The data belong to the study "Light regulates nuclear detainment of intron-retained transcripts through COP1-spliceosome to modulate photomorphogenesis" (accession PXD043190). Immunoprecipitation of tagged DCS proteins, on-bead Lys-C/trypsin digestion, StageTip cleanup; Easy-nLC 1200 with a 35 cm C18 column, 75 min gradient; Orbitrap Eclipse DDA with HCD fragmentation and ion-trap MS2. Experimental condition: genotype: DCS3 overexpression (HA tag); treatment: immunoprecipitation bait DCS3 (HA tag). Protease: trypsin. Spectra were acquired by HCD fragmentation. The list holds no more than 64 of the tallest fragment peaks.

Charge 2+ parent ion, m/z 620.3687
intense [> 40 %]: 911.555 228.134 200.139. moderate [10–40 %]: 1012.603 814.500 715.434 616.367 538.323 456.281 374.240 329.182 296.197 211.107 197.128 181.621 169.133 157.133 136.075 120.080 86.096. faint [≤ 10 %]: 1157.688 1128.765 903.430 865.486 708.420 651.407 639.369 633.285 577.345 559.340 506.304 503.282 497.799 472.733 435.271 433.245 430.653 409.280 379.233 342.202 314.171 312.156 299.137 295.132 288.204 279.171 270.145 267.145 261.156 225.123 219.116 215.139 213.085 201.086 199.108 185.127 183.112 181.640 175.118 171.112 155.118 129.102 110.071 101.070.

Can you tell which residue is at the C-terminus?
Lysine, K.

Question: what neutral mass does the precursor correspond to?
1238.723 Da, the result of (m/z minus 1.00728) times 2.

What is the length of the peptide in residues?
12 amino acid residues.

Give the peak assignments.
261.156: y3 +GGK; 374.240: y4 +L; 503.282: y5 +E; 616.367: y6 +L; 715.434: y7 +V; 814.500: y8 +V; 911.555: y9 +P; 456.281: y9 2+; 1012.603: y10 +T; 228.134: b2 +NL; 329.182: b3 +T; 129.102: y1-H2O; 497.799: y10-H2O 2+; 211.107: b2-NH3; 312.156: b3-NH3; 200.139: a2; 169.133: int. PV-CO; 171.112: int. LG; 197.128: int. PV; 199.108: int. TP; 215.139: int. LT; 296.197: int. PVV; 342.202: int. VLE; 409.280: int. PVVL; 538.323: int. PVVLE; 651.407: int. PVVLEL; 86.096: imm L/I

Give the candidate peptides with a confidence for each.
#1 NLTPVVLELGGK - 0.99

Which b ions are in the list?
b2 and b3.

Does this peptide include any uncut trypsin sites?
No, none.

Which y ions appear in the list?
y3, y4, y5, y6, y7, y8, y9 and y10.

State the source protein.
Aldehyde dehydrogenase family 3 member I1, chloroplastic (ALDH3I1, Q8W033), residues 274 to 285; number of other genes with the same peptide: 3.